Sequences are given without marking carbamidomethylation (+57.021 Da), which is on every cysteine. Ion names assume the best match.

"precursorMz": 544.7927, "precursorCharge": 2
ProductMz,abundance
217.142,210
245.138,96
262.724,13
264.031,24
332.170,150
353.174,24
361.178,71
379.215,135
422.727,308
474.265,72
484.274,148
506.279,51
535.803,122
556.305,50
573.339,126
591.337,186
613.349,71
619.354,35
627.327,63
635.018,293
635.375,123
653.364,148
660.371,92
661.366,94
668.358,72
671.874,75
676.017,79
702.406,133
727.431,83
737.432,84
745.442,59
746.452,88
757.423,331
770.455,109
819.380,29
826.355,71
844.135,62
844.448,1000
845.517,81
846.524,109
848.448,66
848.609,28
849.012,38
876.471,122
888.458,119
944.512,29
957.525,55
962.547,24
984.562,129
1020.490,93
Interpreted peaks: y(3) +ADR = 361.178; y(4) +L = 474.265; y(5) +V = 573.339; y(6) +S = 660.371; y(7) +P = 757.423; y(7)++ = 379.215; y(8) +S = 844.448; y(8)++ = 422.727; y(9) +I = 957.525; b(3) +MIS = 332.170; y(5)-NH3 = 556.305
Interpretation: MISPSVLADR - 0.99
Mods: none
Chemical formula: C46H81N13O15S
Mass error: +1.2 ppm
Matched intensity: 41%
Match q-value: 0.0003
Protein's organism: Chlamydomonas reinhardtii

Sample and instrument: The digest was prepared with trypsin. These spectra were measured on Q Exactive.